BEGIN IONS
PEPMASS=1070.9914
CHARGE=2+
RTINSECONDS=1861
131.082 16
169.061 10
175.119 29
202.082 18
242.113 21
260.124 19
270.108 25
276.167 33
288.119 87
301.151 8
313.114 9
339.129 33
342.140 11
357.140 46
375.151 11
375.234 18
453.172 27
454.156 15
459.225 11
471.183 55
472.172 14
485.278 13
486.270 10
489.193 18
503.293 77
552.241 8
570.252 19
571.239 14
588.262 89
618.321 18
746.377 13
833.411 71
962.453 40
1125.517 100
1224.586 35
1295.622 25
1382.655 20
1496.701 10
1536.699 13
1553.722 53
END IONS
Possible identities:
1. [Acetyl]-SGTSNVGNSAVYESQDQVTR	high
Formula: C86H137N27O37
Calculated monoisotopic mass: 2139.9669 Da
Precursor mass error: +0.6 ppm
Intensity explained: 87%
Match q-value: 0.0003
Peak identities: 175.119 = y1 | 276.167 = y2 | 375.234 = y3 | 503.293 = y4 | 618.321 = y5 | 746.377 = y6 | 833.411 = y7 | 962.453 = y8 | 1125.517 = y9 | 1224.586 = y10 | 1295.622 = y11 | 1382.655 = y12 | 1496.701 = y13 | 1553.722 = y14 | 288.119 = b3 | 375.151 = b4 | 489.193 = b5 | 588.262 = b6 | 485.278 = y4-H2O | 486.270 = y4-NH3 | 1536.699 = y14-NH3 | 169.061 = b2-H2O | 270.108 = b3-H2O | 357.140 = b4-H2O | 471.183 = b5-H2O | 472.172 = b5-NH3 | 570.252 = b6-H2O | 571.239 = b6-NH3 | 260.124 = a3 | 202.082 = internal SN | 301.151 = internal SNV

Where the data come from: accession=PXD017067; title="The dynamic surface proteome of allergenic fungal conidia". Experimental condition: organism: Alternaria alternata; material: resting conidia. Proteolytic enzyme: trypsin. Instrument of acquisition: Q Exactive.